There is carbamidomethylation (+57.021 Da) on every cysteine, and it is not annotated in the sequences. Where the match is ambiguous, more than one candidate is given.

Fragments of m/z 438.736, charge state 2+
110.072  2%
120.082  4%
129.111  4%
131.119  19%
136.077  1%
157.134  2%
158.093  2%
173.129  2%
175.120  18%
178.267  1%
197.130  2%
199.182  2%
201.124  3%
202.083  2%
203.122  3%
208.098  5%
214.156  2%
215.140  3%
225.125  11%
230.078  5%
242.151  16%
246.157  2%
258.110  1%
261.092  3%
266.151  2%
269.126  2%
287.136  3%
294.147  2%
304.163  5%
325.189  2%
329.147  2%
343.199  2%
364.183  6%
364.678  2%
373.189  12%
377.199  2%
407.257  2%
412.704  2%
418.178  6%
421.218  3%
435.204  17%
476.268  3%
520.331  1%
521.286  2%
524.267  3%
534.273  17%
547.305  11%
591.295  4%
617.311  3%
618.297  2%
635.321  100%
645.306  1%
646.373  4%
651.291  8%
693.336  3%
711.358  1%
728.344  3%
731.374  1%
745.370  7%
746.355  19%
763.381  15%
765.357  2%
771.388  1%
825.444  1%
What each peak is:
ion	m/z
y(1) +R	175.120
y(2) +E	304.163
y(3) +M	435.204
y(4) +V	534.273
y(5) +T	635.321
y(6) +Q	763.381
b(2) +LQ	242.151
b(3) +T	343.199
y(1)-NH3	158.093
y(2)-NH3	287.136
y(3)-NH3	418.178
y(5)-H2O	617.311
y(5)-NH3	618.297
y(6)-H2O	745.370
y(6)-NH3	746.355
y(6)-H2O^2+	373.189
b(2)-NH3	225.125
b(3)-H2O	325.189
a(2)	214.156
internal-TV-CO	173.129
internal-TV	201.124
internal-ME	261.092
ID: LQTVMER
Probability correct: 99%
PTMs: none
Calculated monoisotopic mass: 875.4535 Da
Bonds covered: 6 of 6
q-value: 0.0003
Protein: ATP-dependent protease ATPase subunit HslU (hslU, Q2KE54)
Residues: 387-393
Measured neutral mass: 875.457 Da
Residues the ladder does not order: none
Probably co-isolated: NDVAVMAR/2 at m/z 438.22, with b(2) 230.078, y(2) 246.157, b(3) 329.147, y(3) 377.199, y(4) 476.268, y(5) 547.305, y(6) 646.373

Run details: Species: Rhizobium etli CFN 42. Experimental condition: strain: CFN42; material: bacteroids from root nodules; setting: symbiosis with Phaseolus vulgaris; time: 18 days post-inoculation. Cleavage enzyme: trypsin. These are HCD spectra acquired on LTQ.